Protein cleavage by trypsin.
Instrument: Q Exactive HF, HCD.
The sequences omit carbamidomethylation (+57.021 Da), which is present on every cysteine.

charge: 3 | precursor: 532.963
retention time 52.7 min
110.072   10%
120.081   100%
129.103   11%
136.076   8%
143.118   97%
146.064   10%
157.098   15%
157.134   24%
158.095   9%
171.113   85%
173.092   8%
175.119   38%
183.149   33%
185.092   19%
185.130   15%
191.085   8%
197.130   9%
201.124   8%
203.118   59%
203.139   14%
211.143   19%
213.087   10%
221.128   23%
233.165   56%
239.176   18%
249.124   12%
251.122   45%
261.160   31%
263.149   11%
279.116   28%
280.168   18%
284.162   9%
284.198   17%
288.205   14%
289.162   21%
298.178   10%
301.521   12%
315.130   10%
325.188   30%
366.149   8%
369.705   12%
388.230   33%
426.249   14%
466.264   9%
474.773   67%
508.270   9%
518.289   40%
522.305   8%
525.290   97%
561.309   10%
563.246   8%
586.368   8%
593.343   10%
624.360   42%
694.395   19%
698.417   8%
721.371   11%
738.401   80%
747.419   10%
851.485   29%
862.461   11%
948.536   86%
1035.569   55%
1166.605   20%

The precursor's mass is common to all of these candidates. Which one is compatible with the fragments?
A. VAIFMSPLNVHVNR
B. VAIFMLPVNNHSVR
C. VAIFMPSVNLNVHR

A (VAIFMSPLNVHVNR). In terms of matched b and y ions, the counts are 17 for A, 6 for B and 10 for C.

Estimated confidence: 99%
Peak identities: imm(F) (120.081), a(2) (143.118), y(4) (525.290), y(8) (948.536), b(2) (171.113), y(6) (738.401), y(8) 2+ (474.773), internal IF-CO (233.165), y(9) (1035.569), internal FM-CO (251.122), y(5) (624.360), y(9) 2+ (518.289), y(1) (175.119), y(3) (388.230), internal PL-CO (183.149), internal IF (261.160), internal PLN (325.188), y(7) (851.485), internal FM (279.116), internal AI-CO (157.134), y(2) (289.162), y(10) (1166.605), internal PL (211.143), internal SP (185.092), internal SPL-H2O (280.168), b(3) (284.198), internal AI (185.130), internal SP-CO (157.098), y(7) 2+ (426.249), y(6) 2+ (369.705), y(4) 2+ (263.149), y(6)-NH3 (721.371), imm(H) (110.072), internal SPL (298.178), y(8)-NH3 2+ (466.264), internal FMS (366.149)